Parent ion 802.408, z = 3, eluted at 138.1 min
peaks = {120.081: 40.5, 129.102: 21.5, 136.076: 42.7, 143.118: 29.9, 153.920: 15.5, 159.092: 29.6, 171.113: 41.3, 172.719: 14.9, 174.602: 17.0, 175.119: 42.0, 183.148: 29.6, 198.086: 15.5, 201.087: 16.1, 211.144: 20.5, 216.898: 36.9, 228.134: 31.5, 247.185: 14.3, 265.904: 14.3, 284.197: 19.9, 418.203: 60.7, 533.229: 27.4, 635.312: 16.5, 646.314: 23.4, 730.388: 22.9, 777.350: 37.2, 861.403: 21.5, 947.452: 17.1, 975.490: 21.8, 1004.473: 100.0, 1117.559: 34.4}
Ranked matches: {"LPPHSLEAEQSVLGGLMIDNER": "90%"}
Modified residues: none
Molecular formula: C103H169N29O35S
Calculated mass: 2404.2057 Da
Share of listed intensity explained: 60%
From protein: Replicative DNA helicase (dnaB, B4EYI6)
Species: Proteus mirabilis
Measured neutral mass: 2404.202 Da
Peaks accounted for: 1004.473 [y(9)]; 418.203 [y(3)]; 175.119 [y(1)]; 171.113 [internal LG]; 777.350 [y(6)]; 1117.559 [y(10)]; 228.134 [internal LGG]; 143.118 [internal LG-CO]; 183.148 [a(2)]; 533.229 [y(4)]; 646.314 [y(5)]; 211.144 [b(2)]; 947.452 [y(8)]; 635.312 [internal PHSLEA]; 201.087 [internal EA]

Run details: Species in the dataset: Candida albicans and Proteus mirabilis HI4320. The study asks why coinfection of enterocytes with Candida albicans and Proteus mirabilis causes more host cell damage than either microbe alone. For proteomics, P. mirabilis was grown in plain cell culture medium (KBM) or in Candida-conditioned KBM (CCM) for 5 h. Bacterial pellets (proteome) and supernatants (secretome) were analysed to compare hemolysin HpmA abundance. Recorded for this sample: strain: HI4320; medium: KBM cell culture medium; treatment: none (unconditioned medium); time: 5 h. Cleavage enzyme: trypsin. Instrument = Q Exactive HF.